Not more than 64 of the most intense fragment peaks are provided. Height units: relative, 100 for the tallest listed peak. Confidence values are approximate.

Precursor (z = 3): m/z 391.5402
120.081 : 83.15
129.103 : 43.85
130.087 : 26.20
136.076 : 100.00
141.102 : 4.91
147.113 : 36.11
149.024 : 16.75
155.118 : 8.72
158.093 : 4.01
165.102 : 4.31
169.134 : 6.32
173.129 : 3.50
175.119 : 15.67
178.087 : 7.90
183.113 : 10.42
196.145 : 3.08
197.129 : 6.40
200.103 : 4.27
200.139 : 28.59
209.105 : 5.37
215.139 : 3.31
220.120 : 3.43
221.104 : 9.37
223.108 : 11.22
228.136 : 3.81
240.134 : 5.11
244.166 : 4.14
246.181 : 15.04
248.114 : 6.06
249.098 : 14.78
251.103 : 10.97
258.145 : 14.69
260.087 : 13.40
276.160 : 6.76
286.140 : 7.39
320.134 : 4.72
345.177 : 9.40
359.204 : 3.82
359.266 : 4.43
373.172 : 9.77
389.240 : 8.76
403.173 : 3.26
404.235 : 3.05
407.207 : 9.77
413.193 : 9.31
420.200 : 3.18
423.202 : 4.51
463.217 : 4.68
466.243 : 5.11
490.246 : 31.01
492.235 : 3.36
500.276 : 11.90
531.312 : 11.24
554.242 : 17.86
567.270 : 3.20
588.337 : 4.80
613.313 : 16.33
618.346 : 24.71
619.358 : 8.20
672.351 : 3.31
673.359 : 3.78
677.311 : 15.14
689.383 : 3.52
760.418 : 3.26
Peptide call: FQHATAQLEK
Match confidence: confident
Other candidates: none close
PTMs: none | Chemical formula: C52H81N15O16 | Calculated monoisotopic mass: 1171.5986 Da | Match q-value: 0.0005 | Order taken from the database: F1-H3, A6-Q7, L8-E9
Annotated peaks:
| m/z | ion |
|---|---|
| 120.081 | immonium F |
| 129.103 | y1-H2O |
| 130.087 | y1-NH3 |
| 147.113 | y1 |
| 258.145 | y2-H2O |
| 389.240 | y3 |
| 413.193 | b3 |
| 500.276 | y4-NH3 |
| 567.270 | b5-H2O |
| 588.337 | y5 |
| 672.351 | y6-NH3 |
| 689.383 | y6 |
| 760.418 | y7 |

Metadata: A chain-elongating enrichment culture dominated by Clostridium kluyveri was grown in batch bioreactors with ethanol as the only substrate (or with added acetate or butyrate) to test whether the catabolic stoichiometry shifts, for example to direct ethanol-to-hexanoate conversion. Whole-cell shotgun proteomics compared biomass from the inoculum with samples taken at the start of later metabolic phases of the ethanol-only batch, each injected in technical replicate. Recorded for this sample: organism: Clostridium kluyveri-dominated enrichment culture; material: cell pellet; medium: mineral medium. Proteolytic enzyme: trypsin. Acquisition: HCD on Q Exactive.